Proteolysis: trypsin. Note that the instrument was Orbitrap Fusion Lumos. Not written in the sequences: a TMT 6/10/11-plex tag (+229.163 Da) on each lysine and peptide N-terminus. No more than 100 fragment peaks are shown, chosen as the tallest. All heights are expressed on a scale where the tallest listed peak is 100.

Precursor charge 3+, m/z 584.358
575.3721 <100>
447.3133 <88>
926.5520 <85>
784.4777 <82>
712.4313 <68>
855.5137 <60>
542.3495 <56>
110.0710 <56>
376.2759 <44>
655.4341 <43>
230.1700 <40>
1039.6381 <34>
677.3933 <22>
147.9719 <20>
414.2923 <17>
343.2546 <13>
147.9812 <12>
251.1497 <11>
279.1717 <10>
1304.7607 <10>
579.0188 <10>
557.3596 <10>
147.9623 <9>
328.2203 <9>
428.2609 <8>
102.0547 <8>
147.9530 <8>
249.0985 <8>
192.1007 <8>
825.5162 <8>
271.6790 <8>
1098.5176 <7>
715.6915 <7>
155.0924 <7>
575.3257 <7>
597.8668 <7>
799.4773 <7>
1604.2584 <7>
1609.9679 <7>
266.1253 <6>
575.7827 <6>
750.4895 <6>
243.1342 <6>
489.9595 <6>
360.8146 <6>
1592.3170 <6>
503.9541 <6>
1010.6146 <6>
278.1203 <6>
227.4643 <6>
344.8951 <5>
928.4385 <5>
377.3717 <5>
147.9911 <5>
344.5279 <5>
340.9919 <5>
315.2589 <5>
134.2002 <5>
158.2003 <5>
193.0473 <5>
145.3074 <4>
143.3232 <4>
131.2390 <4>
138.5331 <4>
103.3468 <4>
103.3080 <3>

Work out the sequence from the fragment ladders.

Precursor record: m/z 584.358 | charge 3+ | neutral mass 1750.052 Da.

The y series is read from the C-terminus and starts from water plus a proton (19.018):
y1 376.2759: +357.2581 = K(+229.16)
y2 447.3133: +71.0374 = A
y3 575.3721: +128.0588 = Q
y4 712.4313: +137.0592 = H
y5 825.5162: +113.0849 = L/I
From the end of the y ladder to the whole peptide (MH+): 925.54 = an unassigned stretch

Start at 1.007 (a proton) and follow the b series from the N-terminus:
b1 343.2546: +342.2473 = L/I with the terminal +229.16
b2 414.2923: +71.0377 = A
b3 542.3495: +128.0572 = Q
b4 655.4341: +113.0846 = L/I
b5 784.4777: +129.0436 = E
b6 855.5137: +71.0360 = A
b7 926.5520: +71.0383 = A
b8 1039.6381: +113.0861 = L/I
b10 1304.7607: +265.1226 = maybe H + Q; order not shown
Interval from the last b ion to the full peptide (MH+ less H2O): 428.29 = maybe A + K(+229.16); order not shown

The matched peptide reads LAQLEAALHQAK and has a calculated mass of 1750.051 Da. Note that the steps do not separate L from I.

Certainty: near certain, 99%
Fragment annotation:
E immonium: 102.05
H immonium: 110.07
whole tag: 230.17
int(LE): 243.13
int(LH): 251.15
int(HQ): 266.13
a1: 315.26
b1: 343.25
y1: 376.28
b2: 414.29
y2: 447.31
b3: 542.35
y3-H2O: 557.36
y3: 575.37
b4: 655.43
y4: 712.43
b5: 784.48
y5: 825.52
b6: 855.51
b7: 926.55
b8: 1039.64
b10: 1304.76